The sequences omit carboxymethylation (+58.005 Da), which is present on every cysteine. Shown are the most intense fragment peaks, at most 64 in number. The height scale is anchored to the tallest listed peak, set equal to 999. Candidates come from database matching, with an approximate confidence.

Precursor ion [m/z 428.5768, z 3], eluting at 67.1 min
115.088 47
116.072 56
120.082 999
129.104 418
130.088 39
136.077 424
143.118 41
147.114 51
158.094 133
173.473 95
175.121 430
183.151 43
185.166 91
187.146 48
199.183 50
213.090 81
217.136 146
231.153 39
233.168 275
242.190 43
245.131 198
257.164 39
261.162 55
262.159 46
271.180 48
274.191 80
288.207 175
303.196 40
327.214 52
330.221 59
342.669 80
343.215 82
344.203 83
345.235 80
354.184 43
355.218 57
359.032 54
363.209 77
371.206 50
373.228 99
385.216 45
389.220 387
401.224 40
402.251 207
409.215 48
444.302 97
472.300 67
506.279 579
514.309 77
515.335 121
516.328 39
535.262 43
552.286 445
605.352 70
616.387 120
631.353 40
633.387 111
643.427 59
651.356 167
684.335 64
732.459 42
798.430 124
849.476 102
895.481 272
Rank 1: FLKPFVYS(fo)VR [90%]
Precursor error: +0.9 ppm
Share of listed intensity explained: 56%
Bonds covered: 8 of 9
Neutral mass: 1282.709 Da
Residues whose order the peaks leave open: F1-L2
Fragment ions:
F immonium 120.082
Y immonium 136.077
y1-NH3 158.094
y1 175.121
int. PF-CO 217.136
a2 233.168
int. LK 242.190
int. PF 245.131
y2-NH3 257.164
b2 261.162
y2 274.191
int. PFV 344.203
y3-H2O 371.206
int. KPF 373.228
y3 389.220
int. KPFV 472.300
y4-NH3 535.262
y4 552.286
b5 633.387
y5 651.356
b6 732.459
y6 798.430
y7 895.481

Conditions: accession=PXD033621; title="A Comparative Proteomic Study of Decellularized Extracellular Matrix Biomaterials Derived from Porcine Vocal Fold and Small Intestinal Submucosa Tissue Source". Material from Sus scrofa was analysed. Sample conditions: material: small intestinal submucosa; treatment: decellularized (commercial). Enzyme used for proteolysis: trypsin. For these measurements the instrument was Orbitrap Fusion.